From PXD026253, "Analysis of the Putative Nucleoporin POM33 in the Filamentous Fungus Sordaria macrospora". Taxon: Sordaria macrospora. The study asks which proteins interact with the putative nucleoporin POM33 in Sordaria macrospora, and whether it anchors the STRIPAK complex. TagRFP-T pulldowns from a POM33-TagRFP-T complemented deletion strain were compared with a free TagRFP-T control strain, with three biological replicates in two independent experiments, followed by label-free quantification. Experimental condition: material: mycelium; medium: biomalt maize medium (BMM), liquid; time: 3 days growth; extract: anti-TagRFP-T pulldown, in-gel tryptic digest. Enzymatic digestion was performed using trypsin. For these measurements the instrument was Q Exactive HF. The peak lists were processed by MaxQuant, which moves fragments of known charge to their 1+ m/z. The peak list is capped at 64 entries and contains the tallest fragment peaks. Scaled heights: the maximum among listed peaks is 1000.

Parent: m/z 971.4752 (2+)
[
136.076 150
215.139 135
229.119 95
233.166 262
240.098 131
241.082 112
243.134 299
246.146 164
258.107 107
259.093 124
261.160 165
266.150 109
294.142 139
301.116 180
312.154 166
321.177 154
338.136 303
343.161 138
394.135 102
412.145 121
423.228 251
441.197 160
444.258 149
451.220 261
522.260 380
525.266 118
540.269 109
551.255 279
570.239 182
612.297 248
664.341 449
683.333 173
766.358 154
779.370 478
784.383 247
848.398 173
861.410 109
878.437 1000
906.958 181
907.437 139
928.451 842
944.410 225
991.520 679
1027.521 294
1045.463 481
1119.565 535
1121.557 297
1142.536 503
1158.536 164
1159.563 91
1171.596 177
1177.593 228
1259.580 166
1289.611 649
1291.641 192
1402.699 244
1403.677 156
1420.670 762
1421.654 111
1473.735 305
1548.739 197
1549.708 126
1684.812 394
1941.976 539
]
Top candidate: EPEIALFDVPNTGDATPR
Chance of being right: 85%
Runners-up: EEPIALFDVPNTGDATPR - 5%
Chemical formula: C85H132N22O30 | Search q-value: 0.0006 | Species: Sordaria macrospora
Fragment matches for the leading candidate: 444.258 is y4, 928.451 is y9, 1027.521 is y10, 1142.536 is y11, 1289.611 is y12, 1402.699 is y13, 1473.735 is y14, 906.958 is y17^2, 540.269 is b5, 338.136 is b3-H2O, 451.220 is b4-H2O, 522.260 is b5-H2O, 312.154 is int. DVP